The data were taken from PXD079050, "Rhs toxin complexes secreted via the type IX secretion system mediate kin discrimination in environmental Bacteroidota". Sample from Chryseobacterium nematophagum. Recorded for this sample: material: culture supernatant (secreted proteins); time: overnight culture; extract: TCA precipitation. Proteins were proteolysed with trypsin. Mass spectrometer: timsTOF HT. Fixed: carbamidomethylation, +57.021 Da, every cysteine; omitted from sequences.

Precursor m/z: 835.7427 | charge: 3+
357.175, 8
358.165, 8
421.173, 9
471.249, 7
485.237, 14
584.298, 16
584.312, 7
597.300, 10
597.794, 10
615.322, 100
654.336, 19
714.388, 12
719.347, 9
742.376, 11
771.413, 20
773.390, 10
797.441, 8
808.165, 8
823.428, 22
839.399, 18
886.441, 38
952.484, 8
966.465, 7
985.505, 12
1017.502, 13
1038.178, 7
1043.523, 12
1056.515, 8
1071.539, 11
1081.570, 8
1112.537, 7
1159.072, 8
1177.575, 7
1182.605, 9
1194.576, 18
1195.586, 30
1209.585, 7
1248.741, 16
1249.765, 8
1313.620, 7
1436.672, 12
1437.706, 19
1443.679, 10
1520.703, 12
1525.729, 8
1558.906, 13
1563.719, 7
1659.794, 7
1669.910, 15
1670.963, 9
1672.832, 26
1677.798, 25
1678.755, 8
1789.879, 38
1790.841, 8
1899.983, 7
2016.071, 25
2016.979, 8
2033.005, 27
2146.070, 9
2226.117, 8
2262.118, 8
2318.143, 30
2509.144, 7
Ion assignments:
y_6	615.322
y_7 +V	714.388
y_8 +G	771.413
y_9 +D	886.441
y_10 +V	985.505
b_4	357.175
b_6 +AG	485.237
b_7 +V	584.298
b_9 +AS	742.376
b_12 +VMA	1043.523
b_16	1520.703
b_10-H2O	823.428
b_13-H2O	1112.537
Ranking:
  AAVDAGVASVMASFNEVDGVPATGNR: fairly confident, 90%
Precursor mass error: +3.9 ppm | Backbone bonds with an ion: 10 of 25 | Precursor neutral mass: 2504.206 Da